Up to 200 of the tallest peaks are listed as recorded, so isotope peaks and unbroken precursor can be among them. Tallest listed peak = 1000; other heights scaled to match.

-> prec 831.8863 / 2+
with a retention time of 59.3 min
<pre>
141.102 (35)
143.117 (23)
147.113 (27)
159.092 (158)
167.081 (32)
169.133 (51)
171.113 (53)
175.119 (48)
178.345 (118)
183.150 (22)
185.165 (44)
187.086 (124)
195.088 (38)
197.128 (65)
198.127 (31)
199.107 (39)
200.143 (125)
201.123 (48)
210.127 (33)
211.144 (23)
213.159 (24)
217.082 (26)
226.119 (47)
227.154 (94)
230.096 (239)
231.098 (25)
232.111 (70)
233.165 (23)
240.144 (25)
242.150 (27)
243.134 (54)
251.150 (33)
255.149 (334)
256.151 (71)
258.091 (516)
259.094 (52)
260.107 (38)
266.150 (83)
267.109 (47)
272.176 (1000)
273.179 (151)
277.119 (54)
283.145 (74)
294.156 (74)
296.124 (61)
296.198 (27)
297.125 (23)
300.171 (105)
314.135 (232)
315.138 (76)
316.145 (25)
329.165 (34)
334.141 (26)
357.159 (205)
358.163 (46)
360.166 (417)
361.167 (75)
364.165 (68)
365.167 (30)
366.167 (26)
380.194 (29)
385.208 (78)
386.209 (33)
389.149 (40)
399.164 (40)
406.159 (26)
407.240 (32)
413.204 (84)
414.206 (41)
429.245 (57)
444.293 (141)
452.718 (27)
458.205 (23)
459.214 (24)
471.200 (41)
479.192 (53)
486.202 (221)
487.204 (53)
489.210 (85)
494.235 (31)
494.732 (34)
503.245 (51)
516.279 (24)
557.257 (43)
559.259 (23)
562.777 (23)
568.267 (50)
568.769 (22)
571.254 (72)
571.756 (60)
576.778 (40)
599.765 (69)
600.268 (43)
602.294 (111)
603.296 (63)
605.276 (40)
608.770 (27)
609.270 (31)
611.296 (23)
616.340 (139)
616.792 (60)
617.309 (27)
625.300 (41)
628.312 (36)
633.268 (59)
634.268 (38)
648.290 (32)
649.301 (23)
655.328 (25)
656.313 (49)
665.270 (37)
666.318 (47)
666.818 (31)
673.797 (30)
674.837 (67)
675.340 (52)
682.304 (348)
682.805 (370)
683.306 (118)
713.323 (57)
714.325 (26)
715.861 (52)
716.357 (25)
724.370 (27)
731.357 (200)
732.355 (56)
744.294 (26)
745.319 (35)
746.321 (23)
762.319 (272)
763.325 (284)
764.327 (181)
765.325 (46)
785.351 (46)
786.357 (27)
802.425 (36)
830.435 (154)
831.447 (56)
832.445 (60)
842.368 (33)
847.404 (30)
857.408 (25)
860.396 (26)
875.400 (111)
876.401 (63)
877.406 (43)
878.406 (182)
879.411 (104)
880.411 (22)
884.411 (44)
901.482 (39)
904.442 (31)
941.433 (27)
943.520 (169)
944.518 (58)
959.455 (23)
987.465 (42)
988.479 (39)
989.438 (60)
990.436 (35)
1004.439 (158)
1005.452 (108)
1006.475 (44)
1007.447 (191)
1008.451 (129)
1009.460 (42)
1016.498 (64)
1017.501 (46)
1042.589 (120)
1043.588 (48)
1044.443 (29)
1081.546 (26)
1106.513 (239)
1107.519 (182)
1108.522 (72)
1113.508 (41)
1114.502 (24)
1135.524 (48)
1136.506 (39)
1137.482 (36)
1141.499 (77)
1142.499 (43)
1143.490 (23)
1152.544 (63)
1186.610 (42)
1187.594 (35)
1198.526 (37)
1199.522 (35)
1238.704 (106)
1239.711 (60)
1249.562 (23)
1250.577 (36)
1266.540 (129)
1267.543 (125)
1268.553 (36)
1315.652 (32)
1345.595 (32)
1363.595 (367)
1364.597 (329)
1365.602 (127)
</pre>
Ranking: {"WIPC(cam)VEFELEHGF": 0.99}
Modifications: carbamidomethylation on C4; Chemical formula: C79H107N17O21S; Matched intensity: 40%; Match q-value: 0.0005; Order not shown by the fragments: W1-I2, F7-E8, H11-F13
Marked peaks: 272.18 a2+ | 360.17 y3+ | 682.81 y11++ isotope | 1363.60 y11+ | 682.30 y11++ | 1364.60 y11+ isotope | 1106.51 y9+ | 486.20 internal-PC(cam)VE | 357.16 internal-PC(cam)V | 1007.45 y8+ | 1107.52 y9+ isotope | 878.41 y7+ | 159.09 imm(W) | 273.18 a2+ isotope | 1008.45 y8+ isotope | 1266.54 y10+ | 1365.60 y11+ 2nd isotope | 1267.54 y10+ isotope | 683.31 y11++ 2nd isotope | 602.29 y5+ | 300.17 b2+ | 879.41 y7+ isotope | 489.21 y4+ | 361.17 y3+ isotope | 1108.52 y9+ 2nd isotope | 603.30 y5+ isotope | 989.44 y8-H2O+ | 633.27 internal-PC(cam)VEF | 713.32 y6-H2O+ | 487.20 internal-PC(cam)VE isotope | 656.31 b5+ | 358.16 internal-PC(cam)V isotope | 557.26 b4+ | 1009.46 y8+ 2nd isotope | 471.20 y4-H2O+ | 389.15 internal-C(cam)VE | 634.27 internal-PC(cam)VEF isotope | 1268.55 y10+ 2nd isotope | 990.44 y8-H2O+ isotope | 1345.60 y11-H2O+ | 380.19 internal-LEH | 406.16 internal-EFE | 714.33 y6-H2O+ isotope | 860.40 y7-H2O+ | 880.41 y7+ 2nd isotope

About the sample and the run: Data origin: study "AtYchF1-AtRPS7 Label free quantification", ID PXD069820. The sample under study is from Arabidopsis thaliana. Recorded for this sample: material: whole seedlings; time: 11 days old. The peptides come from proteins digested with trypsin. For these measurements the instrument was Orbitrap Fusion Lumos and fragmentation was done by HCD.